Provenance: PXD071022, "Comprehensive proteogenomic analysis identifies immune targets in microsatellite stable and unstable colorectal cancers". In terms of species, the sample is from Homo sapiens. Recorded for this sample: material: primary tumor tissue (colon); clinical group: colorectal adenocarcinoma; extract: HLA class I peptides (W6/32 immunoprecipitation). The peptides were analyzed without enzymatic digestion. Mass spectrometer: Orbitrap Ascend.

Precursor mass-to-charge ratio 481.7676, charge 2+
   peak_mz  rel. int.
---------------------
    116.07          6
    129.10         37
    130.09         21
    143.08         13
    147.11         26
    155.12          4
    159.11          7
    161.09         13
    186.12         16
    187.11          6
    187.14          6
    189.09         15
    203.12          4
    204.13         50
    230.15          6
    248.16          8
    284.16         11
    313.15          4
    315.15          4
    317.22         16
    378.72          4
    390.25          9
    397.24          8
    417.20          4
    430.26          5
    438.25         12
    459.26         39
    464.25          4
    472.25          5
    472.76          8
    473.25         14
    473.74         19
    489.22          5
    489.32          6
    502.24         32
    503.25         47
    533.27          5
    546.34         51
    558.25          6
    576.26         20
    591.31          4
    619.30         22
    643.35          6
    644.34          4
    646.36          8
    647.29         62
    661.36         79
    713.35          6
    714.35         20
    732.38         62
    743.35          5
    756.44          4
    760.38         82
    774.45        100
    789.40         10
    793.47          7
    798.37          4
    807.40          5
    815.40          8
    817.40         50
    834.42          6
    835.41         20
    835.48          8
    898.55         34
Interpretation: STLDGVSRK (0.99)
Chemical formula: C39H71N13O15; Monoisotopic mass: 961.5193 Da; Intensity explained: 36%; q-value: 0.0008; Taxon: Homo sapiens
Identified fragments: y7 = 774.45, y6 = 661.36, y5 = 546.34, y1-H2O = 129.10, y1 = 147.11, y1-NH3 = 130.09, b2 = 189.09, parent-NH3(2+) = 473.25, a2 = 161.09, y8(2+) = 438.25, b3-H2O = 284.16, y3 = 390.25, parent-H2O(2+) = 472.76, y6-H2O = 643.35, y4 = 489.32, y7-H2O(2+) = 378.72, b4 = 417.20, y7-H2O = 756.44, y6-NH3 = 644.34
Likely also present: RSMNSALGK, charge 2, m/z 482.26; its peaks: y2 = 204.13, y3 = 317.22, b4 = 489.22, b5 = 576.26, b6 = 647.29, b7 = 760.38, y8 = 807.40, b8 = 817.40